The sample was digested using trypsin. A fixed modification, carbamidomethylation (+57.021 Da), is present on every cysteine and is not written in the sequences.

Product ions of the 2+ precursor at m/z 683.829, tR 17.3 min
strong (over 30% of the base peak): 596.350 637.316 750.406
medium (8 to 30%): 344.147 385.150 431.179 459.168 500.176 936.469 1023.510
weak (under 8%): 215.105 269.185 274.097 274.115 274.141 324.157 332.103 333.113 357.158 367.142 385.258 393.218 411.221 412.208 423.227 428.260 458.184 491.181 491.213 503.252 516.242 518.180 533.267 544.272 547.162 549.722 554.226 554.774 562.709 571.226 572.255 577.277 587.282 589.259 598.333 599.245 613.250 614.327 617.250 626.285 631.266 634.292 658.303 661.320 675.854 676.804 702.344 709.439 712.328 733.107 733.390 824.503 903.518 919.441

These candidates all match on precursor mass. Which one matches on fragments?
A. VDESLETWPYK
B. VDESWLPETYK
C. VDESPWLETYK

The answer is B. Totals of matched b and y ions: 8 for A, 10 for B and 7 for C.

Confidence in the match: near certain
Peak identities:
215.105: b2
274.115: int(SW)
344.147: b3
393.218: y3-H2O
411.221: y3
431.179: b4
491.213: int(PETY)
503.252: y8-H2O++
516.242: int(ESWL)
589.259: a5
599.245: b5-H2O
617.250: b5
634.292: y10++
637.316: y5
712.328: b6-H2O
733.390: y6-NH3
750.406: y6
919.441: y7-NH3
936.469: y7
1023.510: y8